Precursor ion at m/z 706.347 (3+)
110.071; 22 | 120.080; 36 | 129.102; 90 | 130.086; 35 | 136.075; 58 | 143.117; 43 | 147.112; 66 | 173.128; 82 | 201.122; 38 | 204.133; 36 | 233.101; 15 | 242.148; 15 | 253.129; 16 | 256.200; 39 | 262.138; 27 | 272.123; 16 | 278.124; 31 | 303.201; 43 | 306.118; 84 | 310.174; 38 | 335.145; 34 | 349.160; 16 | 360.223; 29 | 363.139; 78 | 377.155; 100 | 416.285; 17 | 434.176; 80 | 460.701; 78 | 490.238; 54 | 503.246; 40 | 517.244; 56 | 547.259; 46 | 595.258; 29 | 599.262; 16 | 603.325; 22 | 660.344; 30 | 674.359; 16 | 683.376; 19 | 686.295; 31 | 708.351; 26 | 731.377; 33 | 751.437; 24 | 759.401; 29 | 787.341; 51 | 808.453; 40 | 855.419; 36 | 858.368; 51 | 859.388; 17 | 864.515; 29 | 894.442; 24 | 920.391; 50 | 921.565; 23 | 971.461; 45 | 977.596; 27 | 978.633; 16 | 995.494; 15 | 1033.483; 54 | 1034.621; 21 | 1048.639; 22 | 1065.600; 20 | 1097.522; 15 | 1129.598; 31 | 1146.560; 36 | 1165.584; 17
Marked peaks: y1 +K at 147.112, y2 +Y at 310.174, y5 +SSD at 599.262, y6 +S at 686.295, y7 +T at 787.341, y8 +A at 858.368, y9 +L at 971.461, b2 +(+57.02)-VD at 272.123, b4 +WH at 595.258, b7 +PNN at 920.391, b7^2+ at 460.701, b8 +L at 1033.483, b8^2+ at 517.244, b9 +L at 1146.560, y1-17 at 130.086, a1 at 129.102, int. HPN at 349.160, imm. H at 110.071, imm. Y at 136.075
Sequence: (+57.02)-VDWHPNNLLLATSSSDYK (weak, 45%); alternatively VD(+57.02)WHPNNLLLATSSSDYK (very weak, 25%)
Measured neutral mass: 2116.019 Da

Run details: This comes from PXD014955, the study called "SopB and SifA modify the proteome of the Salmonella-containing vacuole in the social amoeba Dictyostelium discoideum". The study covers Dictyostelium discoideum and Salmonella enterica subsp. enterica serovar Typhimurium str. 14028S. For digestion, trypsin was used. The mass spectrometer used was Q Exactive, with HCD as the fragmentation method.